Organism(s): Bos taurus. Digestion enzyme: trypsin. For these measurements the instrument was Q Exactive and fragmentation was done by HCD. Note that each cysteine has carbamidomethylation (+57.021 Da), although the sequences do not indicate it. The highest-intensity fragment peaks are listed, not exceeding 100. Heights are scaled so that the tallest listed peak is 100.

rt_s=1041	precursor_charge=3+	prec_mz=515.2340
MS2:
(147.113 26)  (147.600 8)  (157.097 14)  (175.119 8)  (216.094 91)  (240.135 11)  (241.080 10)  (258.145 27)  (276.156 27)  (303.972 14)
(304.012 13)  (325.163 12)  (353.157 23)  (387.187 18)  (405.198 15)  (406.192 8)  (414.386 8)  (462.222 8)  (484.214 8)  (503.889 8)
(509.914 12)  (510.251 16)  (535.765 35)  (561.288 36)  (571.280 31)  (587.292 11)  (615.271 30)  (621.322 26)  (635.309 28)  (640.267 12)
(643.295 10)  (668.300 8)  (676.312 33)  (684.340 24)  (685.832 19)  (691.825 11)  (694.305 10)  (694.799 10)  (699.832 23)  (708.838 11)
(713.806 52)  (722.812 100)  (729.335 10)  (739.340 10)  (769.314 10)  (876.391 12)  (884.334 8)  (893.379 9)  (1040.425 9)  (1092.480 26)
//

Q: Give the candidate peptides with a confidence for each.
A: VGSAHSEAEN(deam)GVEEK (confidence 99%)

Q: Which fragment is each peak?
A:
147.113,y1
157.097,b2
258.145,y2-H2O
276.156,y2
353.157,int GSAH
387.187,y3-H2O
405.198,y3
561.288,y5
615.271,y11++
668.300,b7
676.312,y6
694.305,y13++
713.806,y14-H2O++
722.812,y14++
739.340,b8
876.391,y8
1040.425,b11
1092.480,y10

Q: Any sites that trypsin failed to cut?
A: Missed sites: 0.